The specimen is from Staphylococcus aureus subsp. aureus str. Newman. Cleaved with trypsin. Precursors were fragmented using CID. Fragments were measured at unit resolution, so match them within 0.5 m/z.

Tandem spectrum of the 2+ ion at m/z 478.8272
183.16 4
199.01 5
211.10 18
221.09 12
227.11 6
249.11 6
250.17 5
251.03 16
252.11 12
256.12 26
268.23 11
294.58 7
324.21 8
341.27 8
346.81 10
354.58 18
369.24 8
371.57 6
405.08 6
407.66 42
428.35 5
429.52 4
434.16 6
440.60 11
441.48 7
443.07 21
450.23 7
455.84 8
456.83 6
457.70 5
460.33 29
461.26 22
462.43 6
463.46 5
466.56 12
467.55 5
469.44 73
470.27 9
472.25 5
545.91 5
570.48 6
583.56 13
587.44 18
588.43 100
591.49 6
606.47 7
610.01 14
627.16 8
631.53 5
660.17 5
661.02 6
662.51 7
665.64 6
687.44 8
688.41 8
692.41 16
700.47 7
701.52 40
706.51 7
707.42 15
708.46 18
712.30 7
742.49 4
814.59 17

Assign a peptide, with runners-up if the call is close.
  AAILPLSK[+8.0142]K[+8.0142] (0.98)

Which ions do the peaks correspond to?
[(588.43, "y5"), (701.52, "y6 +L"), (814.59, "y7 +I"), (407.66, "y7++"), (256.12, "b3 +AAI"), (369.24, "b4 +L"), (570.48, "y5-H2O"), (341.27, "a4"), (469.44, "precursor-H2O++")]

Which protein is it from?
Glycine--tRNA ligase (glyQS, A6QHA8), residues 373 to 381.